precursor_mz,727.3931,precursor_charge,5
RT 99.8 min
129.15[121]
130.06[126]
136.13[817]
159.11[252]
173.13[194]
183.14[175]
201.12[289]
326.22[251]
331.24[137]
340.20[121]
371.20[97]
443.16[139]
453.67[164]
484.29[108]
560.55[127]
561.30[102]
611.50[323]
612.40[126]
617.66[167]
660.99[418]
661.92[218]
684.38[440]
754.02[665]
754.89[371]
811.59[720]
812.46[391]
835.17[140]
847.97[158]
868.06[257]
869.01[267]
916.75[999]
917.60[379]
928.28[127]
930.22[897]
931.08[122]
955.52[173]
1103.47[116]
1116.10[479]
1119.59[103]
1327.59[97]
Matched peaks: 331.24 is y2, 453.67 is y7++, 617.66 is y10++, 660.99 is y11++, 754.02 is y12++, 868.06 is y14++, 916.75 is y15++, 611.50 is y15+++, 201.12 is b2, 443.16 is b4, 684.38 is b6, 1103.47 is y9-NH3, 183.14 is b2-H2O, 173.13 is a2, 136.13 is immonium Y, 159.11 is immonium W
Shortlist:
1) SLIEKIPTAKPELFAYPLDWSIVDTTLMERR	90%
Calculated monoisotopic mass: 3631.9324 Da; Precursor mass error: -0.9 ppm; Share of listed intensity explained: 49%; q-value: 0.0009; Neutral mass: 3631.929 Da

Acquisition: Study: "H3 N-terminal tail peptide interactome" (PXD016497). Sample origin: Xenopus laevis. Sample conditions: material: egg extract; extract: biotinylated H3.3 N-terminal tail peptide pull-down, streptavidin beads. Protease for the digest: trypsin. Fragmentation: HCD; instrument: Orbitrap Fusion. MS2 resolution: low (0.5 m/z tolerance).